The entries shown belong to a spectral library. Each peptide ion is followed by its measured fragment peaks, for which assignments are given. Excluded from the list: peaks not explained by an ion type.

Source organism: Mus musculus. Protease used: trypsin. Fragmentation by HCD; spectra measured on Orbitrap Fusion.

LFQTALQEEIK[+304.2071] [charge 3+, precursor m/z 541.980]
101.071  12 [immonium Q]; 102.055  12 [immonium E]; 120.081  14 [immonium F]; 173.092  3 [int TA]; 212.103  5 [int QT-H2O]
230.114  5 [int QT]; 231.098  3 [int EE-CO]; 233.165  11 [a(2)]; 240.098  4 [int QE-H2O]; 241.082  11 [int EE-H2O]
242.150  6 [int LQ]; 258.109  4 [int QE]; 259.093  3 [int EE]; 261.160  4 [b(2)]; 268.166  4 [int TAL-H2O]
276.135  6 [int FQ]; 282.706  2 [y(2)^2]; 283.141  3 [int QTA-H2O]; 286.176  6 [int TAL]; 301.151  3 [int QTA]
305.215  7 [tag ion]; 389.219  3 [b(3)]; 414.236  3 [int QTAL]; 451.321  100 [y(1)]; 472.256  3 [b(4)-H2O]
561.305  8 [b(5)]; 564.406  31 [y(2)]; 656.378  3 [b(6)-H2O]; 674.390  3 [b(6)]; 675.437  4 [y(3)-H2O]
693.448  11 [y(3)]; 822.492  10 [y(4)]
Match confidence: very strong

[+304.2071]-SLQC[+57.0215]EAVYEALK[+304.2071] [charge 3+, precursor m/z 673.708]
102.055  10 [immonium E]; 136.076  28 [immonium Y]; 305.216  17 [tag ion]; 361.119  9 [int C[+57.0215]EA]; 364.152  9 [int YEA]
392.249  7 [b(1)]; 451.322  100 [y(1)]; 505.333  21 [b(2)]; 564.406  46 [y(2)]; 633.392  54 [b(3)]
635.444  33 [y(3)]; 764.487  16 [y(4)]; 793.427  9 [b(4)]; 922.466  22 [b(5)]; 927.552  23 [y(5)]
993.503  52 [b(6)]; 1092.572  24 [b(7)]
Match confidence: very strong